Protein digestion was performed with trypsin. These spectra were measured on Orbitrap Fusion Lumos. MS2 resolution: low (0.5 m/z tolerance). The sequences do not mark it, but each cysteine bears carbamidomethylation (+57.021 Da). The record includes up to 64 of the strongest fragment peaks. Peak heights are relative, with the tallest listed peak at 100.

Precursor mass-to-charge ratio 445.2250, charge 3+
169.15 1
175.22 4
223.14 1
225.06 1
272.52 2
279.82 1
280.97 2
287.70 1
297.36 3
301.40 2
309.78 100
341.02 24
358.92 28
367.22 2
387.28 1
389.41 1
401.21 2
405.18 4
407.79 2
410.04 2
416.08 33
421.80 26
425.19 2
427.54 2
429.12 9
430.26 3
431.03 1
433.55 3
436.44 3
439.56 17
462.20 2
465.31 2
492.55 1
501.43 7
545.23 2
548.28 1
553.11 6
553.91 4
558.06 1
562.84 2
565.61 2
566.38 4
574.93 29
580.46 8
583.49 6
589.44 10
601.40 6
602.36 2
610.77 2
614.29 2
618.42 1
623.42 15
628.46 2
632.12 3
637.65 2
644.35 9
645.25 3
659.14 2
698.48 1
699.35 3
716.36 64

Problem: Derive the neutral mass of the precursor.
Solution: 1332.653 Da, obtained as 3 × (m/z − 1.00728).

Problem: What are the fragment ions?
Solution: 175.22 [y_1]; 405.18 [y_3]; 309.78 [y_5^2+]; 367.22 [y_6^2+]; 632.12 [y_10^2+]; 421.80 [y_10^3+]; 601.40 [b_5]; 716.36 [b_6]; 358.92 [b_6^2+]; 580.46 [b_10^2+]; 439.56 [precursor-H2O^3+]; 602.36 [b_5 13C]

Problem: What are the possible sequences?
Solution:
1. APFERDGRTER | 99%